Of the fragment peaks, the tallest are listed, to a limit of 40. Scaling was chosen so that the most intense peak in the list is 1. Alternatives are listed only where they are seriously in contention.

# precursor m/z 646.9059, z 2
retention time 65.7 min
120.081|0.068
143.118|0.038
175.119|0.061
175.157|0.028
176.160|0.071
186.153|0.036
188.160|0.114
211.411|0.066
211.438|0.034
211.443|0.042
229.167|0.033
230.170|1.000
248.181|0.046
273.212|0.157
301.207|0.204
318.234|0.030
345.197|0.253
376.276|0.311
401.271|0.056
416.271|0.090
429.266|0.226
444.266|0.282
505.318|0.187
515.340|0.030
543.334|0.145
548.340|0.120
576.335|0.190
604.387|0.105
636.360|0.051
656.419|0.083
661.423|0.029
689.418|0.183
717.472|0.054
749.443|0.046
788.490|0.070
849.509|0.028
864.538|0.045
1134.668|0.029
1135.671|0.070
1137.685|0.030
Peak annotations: {"376.276": "y1 +K(+229.16)", "505.318": "y2 +E", "604.387": "y3 +V", "717.472": "y4 +L", "864.538": "y5 +F", "301.207": "b1 +(+229.16)-A", "429.266": "b2 +Q", "576.335": "b3 +F", "689.418": "b4 +L", "788.490": "b5 +V", "273.212": "a1", "401.271": "a2", "548.340": "a3", "661.423": "a4", "120.081": "imm. F", "230.170": "whole tag"}
Top candidate: (+229.16)-AQFLVEK(+229.16) (prob. 0.99)
Formula: C55[13C]8H103N11[15N]2O15
Monoisotopic mass: 1291.7906 Da
Intensity explained: 63%
Bond coverage: 6 of 6
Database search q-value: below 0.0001
From protein: Prohibitin-2 (Phb2, O35129)
Residues: 210-216
Taxon: Mus musculus
Measured neutral mass: 1291.797 Da
Residues whose order the peaks leave open: none

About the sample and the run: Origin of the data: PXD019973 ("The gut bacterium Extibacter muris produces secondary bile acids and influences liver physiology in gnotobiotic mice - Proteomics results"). Species of origin: Mus musculus. Conditions of this sample: material: liver. Digestion enzyme: trypsin. Measured on Q Exactive HF.